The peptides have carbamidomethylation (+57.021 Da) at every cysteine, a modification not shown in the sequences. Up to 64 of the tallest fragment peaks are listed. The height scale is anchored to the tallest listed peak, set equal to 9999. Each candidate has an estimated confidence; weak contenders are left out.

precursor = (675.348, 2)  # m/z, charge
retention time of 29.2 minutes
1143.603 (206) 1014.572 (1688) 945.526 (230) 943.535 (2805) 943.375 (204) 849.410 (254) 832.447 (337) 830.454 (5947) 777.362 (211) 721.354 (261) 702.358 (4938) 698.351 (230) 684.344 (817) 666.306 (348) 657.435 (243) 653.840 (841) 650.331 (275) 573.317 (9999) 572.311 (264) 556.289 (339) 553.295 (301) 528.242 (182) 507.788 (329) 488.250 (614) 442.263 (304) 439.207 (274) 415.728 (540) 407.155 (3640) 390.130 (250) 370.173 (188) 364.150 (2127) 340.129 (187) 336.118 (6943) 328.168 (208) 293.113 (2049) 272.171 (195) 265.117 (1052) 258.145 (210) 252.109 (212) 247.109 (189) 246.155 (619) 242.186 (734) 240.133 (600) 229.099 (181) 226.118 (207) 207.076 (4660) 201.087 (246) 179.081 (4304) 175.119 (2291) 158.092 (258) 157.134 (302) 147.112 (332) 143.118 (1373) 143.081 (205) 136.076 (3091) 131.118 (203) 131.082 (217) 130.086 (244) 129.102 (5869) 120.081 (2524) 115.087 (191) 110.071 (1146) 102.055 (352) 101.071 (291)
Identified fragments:
175.119	y1+ +R
246.155	y2+ +A
573.317	y5+ +PMV
702.358	y6+ +E
830.454	y7+ +K
415.728	y7++
943.535	y8+ +L
1014.572	y9+ +A
507.788	y9++
572.311	y10++ +E
207.076	b1+ +[Carbamyl]-Y
336.118	b2+ +E
407.155	b3+ +A
158.092	y1-NH3+
556.289	y5-NH3+
684.344	y6-H2O+
179.081	a1+
201.087	internal EA
229.099	internal PM
240.133	internal KE-H2O
242.186	internal LK
258.145	internal KE
328.168	internal PMV
442.263	internal EALK
102.055	immonium E
136.076	immonium Y
Possible sequences:
- [Carbamyl]-YEALKEPMVAR [99%]
PTMs: carbamylation on the N-terminus
Formula: C59H96N16O18S
Monoisotopic mass: 1348.6809 Da
Bonds covered: 8 of 10
Protein match: Spectrin alpha chain, non-erythrocytic 1 (SPTAN1, Q13813)
Protein positions: 766-776
Precursor neutral mass: 1348.681 Da

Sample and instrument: The analysed material came from Homo sapiens. Tissue protein digested; peptides fractionated by basic reversed-phase LC into 12 fractions; label-free LC-MS/MS on Q Exactive (data-dependent acquisition), duplicate injections. The sample: material: lung tissue; clinical group: adjacent non-tumor lung; method: label-free LC-MS/MS, Q Exactive, basic reversed-phase fractionation; fraction: bRPLC fraction 12. The protease here was trypsin. The fragmentation method was HCD.